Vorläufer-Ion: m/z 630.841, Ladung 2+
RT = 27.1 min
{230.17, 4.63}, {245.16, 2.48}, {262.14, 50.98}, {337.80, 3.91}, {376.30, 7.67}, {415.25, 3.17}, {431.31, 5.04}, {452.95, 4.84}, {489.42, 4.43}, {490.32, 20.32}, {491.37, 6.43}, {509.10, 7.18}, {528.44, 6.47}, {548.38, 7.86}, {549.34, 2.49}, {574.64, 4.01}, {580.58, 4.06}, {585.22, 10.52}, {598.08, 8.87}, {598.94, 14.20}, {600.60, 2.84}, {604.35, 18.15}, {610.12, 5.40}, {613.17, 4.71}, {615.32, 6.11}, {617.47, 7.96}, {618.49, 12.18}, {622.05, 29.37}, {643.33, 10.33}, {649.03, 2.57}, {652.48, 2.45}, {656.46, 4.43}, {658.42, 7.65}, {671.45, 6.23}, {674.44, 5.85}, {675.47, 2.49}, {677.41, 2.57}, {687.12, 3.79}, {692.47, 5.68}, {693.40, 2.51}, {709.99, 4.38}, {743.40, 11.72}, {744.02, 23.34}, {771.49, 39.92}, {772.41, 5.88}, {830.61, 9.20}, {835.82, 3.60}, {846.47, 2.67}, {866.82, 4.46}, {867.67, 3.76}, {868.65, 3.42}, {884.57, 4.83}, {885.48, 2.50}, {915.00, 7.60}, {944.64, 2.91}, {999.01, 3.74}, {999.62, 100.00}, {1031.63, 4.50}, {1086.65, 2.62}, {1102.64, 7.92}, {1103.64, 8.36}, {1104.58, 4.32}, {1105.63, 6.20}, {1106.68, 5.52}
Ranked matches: {"[+229.1629]-GQLQDLDSR": "99%"}
Mods: a TMT 6/10/11-plex tag on the N-terminus | Molecular formula: C49[13C]4H90N15[15N]O19 | Calculated mass: 1259.6673 Da | Explained intensity: 49% | Cleavages seen: 7 of 8 | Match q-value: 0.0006 | From protein: RAS protein activator like-3 (RASAL3, Q86YV0) | Taxon: Homo sapiens | Neutral mass: 1259.667 Da
Annotated peaks:
- 245.16: y2-NH3
- 262.14: y2
- 415.25: b2
- 490.32: y4
- 491.37: y4 M+1
- 528.44: b3
- 622.05: precursor-H2O^2+
- 656.46: b4
- 743.40: a5
- 771.49: b5
- 772.41: b5 M+1
- 846.47: y7
- 884.57: b6
- 885.48: b6 M+1
- 999.62: b7
- 1086.65: b8

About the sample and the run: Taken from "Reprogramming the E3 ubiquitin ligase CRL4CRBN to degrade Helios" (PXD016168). Taxonomy: Homo sapiens. Experimental condition: run type: fraction series; strain: Jurkat; material: cells; health: T-cell acute lymphoblastic leukemia cell line; time: 4 hours; tmt channels: vehicle (DMSO) x3, ALV1 1 µM, ALV2 1 µM; fraction: 22. Proteins were proteolysed with trypsin. The mass spectrometer used was Orbitrap Fusion Lumos, with CID as the fragmentation method. Expect fragment mass errors of up to 0.5 m/z.